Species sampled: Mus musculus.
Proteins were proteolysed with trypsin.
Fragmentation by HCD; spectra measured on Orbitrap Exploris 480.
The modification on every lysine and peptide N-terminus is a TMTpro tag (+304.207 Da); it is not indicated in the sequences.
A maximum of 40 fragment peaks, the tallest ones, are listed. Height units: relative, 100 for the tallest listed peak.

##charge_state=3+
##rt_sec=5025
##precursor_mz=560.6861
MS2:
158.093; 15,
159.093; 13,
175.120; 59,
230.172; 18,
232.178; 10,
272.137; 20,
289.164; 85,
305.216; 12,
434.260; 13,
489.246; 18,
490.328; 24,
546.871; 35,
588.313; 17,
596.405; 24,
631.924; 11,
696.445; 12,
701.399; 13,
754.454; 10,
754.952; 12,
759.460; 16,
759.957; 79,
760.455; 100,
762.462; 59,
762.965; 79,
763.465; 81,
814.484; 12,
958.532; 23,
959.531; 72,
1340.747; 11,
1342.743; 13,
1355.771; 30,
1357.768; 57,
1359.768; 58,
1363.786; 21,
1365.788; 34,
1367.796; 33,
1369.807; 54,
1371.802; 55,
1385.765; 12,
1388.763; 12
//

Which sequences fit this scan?
EKLLVAENR - 0.99

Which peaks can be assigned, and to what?
158.093 is y_1-NH3 | 175.120 is y_1 | 272.137 is y_2-NH3 | 289.164 is y_2 | 305.216 is whole tag | 434.260 is b_1 | 489.246 is y_4 | 490.328 is b_3²⁺ | 546.871 is b_4²⁺ | 588.313 is y_5 | 596.405 is b_5²⁺ | 631.924 is b_6²⁺ | 696.445 is b_7²⁺ | 701.399 is y_6 | 814.484 is y_7

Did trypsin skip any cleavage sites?
1 skipped, after K2.

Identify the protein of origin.
CAP-Gly domain-containing linker protein 2 (Clip2, Q9Z0H8), residues 786 to 794 (other genes whose proteins hold it: 1).